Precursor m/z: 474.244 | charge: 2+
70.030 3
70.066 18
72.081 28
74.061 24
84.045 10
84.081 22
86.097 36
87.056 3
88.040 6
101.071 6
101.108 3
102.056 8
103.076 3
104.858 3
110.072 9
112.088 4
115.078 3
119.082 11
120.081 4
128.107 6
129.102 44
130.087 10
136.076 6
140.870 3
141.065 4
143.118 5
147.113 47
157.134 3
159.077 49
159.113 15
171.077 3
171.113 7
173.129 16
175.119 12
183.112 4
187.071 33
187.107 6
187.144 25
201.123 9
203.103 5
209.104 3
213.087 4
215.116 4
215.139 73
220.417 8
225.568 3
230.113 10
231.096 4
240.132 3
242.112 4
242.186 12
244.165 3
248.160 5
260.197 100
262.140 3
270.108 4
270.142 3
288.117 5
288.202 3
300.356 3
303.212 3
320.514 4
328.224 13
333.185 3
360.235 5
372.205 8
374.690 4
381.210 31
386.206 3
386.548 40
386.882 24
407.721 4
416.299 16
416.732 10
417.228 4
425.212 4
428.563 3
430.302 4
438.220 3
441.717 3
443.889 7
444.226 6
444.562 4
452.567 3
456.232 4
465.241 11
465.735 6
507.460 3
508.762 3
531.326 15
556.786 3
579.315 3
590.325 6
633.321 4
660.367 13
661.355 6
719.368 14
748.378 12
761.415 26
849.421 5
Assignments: 147.11 (y(1) +K) | 303.21 (y(2) +R) | 416.30 (y(3) +L) | 531.33 (y(4) +D) | 660.37 (y(5) +E) | 761.42 (y(6) +T) | 381.21 (y(6)++) | 416.73 (y(7)++ +A) | 187.07 (b(2) +DA) | 288.12 (b(3) +T) | 129.10 (y(1)-H2O) | 130.09 (y(1)-NH3) | 372.21 (y(6)-H2O++) | 407.72 (y(7)-H2O++) | 270.11 (b(3)-H2O) | 88.04 (a(1)) | 159.08 (a(2)) | 465.24 (prec-H2O++) | 465.74 (prec-NH3++) | 74.06 (Imm-T) | 84.05 (Imm-E-H2O) | 84.08 (Imm-K-NH3) | 86.10 (Imm-L/I) | 101.11 (Imm-K) | 102.06 (Imm-E) | 112.09 (Imm-R-NH3)
Match: DATEDLRK
Estimated confidence: very strong, 99%
Modifications: none
Formula: C38H66N12O16
Theoretical neutral mass: 946.4720 Da
Explained intensity: 40%
Protein match: Protein TMED8 (TMED8, Q6PL24)
Precursor neutral mass: 946.473 Da
Residues whose order the peaks leave open: none

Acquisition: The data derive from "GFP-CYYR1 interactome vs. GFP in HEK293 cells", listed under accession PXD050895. The sample is from Homo sapiens. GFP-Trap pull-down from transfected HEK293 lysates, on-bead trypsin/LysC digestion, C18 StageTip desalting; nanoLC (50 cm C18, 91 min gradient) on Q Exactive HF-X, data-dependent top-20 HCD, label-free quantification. Recorded for this sample: strain: HEK293; material: cell lysate; extract: GFP-Trap affinity pull-down. Digestion of the proteins employed trypsin. The mass spectrometer used was Q Exactive HF-X, with HCD as the fragmentation method.